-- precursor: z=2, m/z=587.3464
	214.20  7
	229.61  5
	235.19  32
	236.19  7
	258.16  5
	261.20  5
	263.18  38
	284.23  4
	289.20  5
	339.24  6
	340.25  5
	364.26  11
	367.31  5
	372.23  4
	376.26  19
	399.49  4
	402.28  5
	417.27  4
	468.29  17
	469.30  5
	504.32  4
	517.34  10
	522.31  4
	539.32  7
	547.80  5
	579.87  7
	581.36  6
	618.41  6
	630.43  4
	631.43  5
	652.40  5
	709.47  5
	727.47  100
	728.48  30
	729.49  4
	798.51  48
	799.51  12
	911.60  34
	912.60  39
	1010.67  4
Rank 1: KSVVVITADNK, medium, 65%; alternatively something unlisted, very low, 35%
Observed mass: 1172.678 Da
Fragment annotation:
261.20: y2
376.26: y3
727.47: b7
364.26: b7^2
798.51: b8
709.47: b7-H2O
1010.67: b10-NH3
728.48: b7+i
799.51: b8+i

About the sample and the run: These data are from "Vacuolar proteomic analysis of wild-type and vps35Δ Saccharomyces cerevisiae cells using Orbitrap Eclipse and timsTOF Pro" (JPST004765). The sample was sourced from Saccharomyces cerevisiae. Experimental condition: strain: BY4741; material: isolated vacuoles; genotype: wild type; time: stationary phase. Digested with trypsin. MS2 resolution: low (0.5 m/z tolerance).